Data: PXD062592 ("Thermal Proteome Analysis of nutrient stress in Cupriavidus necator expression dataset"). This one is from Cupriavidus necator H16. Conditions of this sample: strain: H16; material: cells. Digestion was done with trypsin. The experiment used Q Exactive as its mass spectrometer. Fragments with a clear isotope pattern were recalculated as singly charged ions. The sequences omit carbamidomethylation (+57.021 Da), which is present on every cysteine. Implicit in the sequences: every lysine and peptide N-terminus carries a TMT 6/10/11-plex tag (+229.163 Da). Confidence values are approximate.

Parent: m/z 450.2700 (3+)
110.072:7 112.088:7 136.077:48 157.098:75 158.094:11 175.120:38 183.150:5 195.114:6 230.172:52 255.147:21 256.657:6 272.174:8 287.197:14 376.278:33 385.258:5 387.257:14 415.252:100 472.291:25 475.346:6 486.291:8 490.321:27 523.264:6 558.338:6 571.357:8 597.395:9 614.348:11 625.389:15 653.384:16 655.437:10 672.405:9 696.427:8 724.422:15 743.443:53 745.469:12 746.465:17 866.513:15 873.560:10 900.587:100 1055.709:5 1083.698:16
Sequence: GQPLAYNK
Probability correct: 99%
Formula: C56[13C]8H103N13[15N]2O16; Theoretical neutral mass: 1347.7916 Da; Error: -2.6 ppm; Matched intensity: 39%; Cleavages seen: 5 of 7; Source protein: Argininosuccinate lyase (argH, Q0K7M0); Location: 320-327; Protein's organism: Cupriavidus necator; Measured neutral mass: 1347.788 Da; Order not fixed by the main ion series: G1-Q2, P3-L4
Peaks accounted for:
415.252  b2
230.172  whole tag
136.077  imm. Y
376.278  y1
490.321  y2
653.384  y3
625.389  b4
724.422  y4
387.257  a2
597.395  a4
696.427  b5